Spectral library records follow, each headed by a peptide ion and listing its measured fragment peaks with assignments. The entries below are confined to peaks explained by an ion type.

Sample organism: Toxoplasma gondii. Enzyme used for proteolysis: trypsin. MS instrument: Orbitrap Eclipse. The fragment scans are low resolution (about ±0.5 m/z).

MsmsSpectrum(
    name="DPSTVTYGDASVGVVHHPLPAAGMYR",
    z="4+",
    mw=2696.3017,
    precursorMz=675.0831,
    mass=[136.1,175.2,185.2,272.2,282.2,383.3,526.3,564.7,580.4,597.4,601.5,625.6,752.8,765.5,766.5,802.4,846.3,936.5,967.8,975.6,976.6],
    relInt=[0.28,0.28,0.24,0.30,0.19,0.72,0.20,0.27,0.23,0.25,0.35,0.38,0.54,1.00,0.29,0.43,0.61,0.23,0.59,0.94,0.51],
    annotation=["imm Y","y1+","a2+","a3+","b3-H2O+","b4-H2O+ or y7++","y4+","y16+++","y5-NH3+","y5+","b6+","y11++ or b13++","y14++","y7+","y7+ 13C","y15++","y16++","b9+","y19++","y9+","y9+ 13C"]
)
Conf.: very strong

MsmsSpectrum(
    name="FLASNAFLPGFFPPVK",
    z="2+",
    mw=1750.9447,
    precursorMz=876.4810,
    mass=[233.2,261.1,332.2,440.3,441.3,516.3,576.3,586.3,587.3,604.3,734.4,867.6,888.6,889.5,1001.7,1002.7,1148.8,1149.7,1219.8,1220.8,1333.9,1420.9,1421.9,1492.0,1492.9],
    relInt=[0.27,0.27,0.13,0.97,0.19,0.13,0.10,0.09,0.22,0.12,0.11,0.09,1.00,0.50,0.37,0.14,0.47,0.17,0.10,0.09,0.16,0.11,0.09,0.12,0.11],
    annotation=["a2+","b2+","b3+","y4+","y4+ 13C","b5-NH3+","a6+","b6-H2O+","y5+ or b6-NH3+","b6+","y6+ or b7-NH3+","precursor-H2O++","y8+","y8+ 13C","y9+","y9+ 13C","y10+","y10+ 13C","y11+","y11+ 13C","y12+","y13+","y13+ 13C","y14+","y14+ 13C"]
)
Conf.: very strong

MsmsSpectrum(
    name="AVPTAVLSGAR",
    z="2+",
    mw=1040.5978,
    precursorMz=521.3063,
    mass=[86.1,143.1,171.2,175.0,252.2,369.3,390.2,436.4,503.4,504.4,512.6,602.4,673.5,674.5,774.5,775.5,871.6,872.6],
    relInt=[0.28,0.25,0.32,0.15,0.11,0.14,0.12,1.00,0.38,0.15,0.14,0.33,0.52,0.29,0.52,0.25,0.54,0.20],
    annotation=["imm L/I","a2+","b2+","y1+","y5++","b4+","y4+","y9++","y5+","y5+ 13C","precursor-H2O++","y6+","y7+","y7+ 13C","y8+","y8+ 13C","y9+","y9+ 13C"]
)
Conf.: very strong

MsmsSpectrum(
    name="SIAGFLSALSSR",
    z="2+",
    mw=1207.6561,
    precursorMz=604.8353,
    mass=[86.2,120.1,173.2,175.2,183.1,201.1,254.2,262.1,272.1,311.2,458.4,462.3,476.3,533.3,534.4,596.0,602.4,620.4,621.4,733.5,734.5,880.6,937.7,938.6,1008.6,1009.6],
    relInt=[0.34,0.28,1.00,0.10,0.11,0.31,0.07,0.10,0.09,0.06,0.10,0.14,0.08,0.20,0.07,0.09,0.06,0.63,0.16,0.39,0.13,0.16,0.39,0.28,0.75,0.40],
    annotation=["imm L/I","imm F","a2+","y1+","b2-H2O+","b2+","b3-H2O+","y2+","b3+","b4-H2O+","b5-H2O+","y4+","b5+","y5+","y5+ 13C","precursor-H2O++","y6-H2O+","y6+","y6+ 13C","y7+","y7+ 13C","y8+","y9+","y9+ 13C","y10+","y10+ 13C"]
)
Conf.: very strong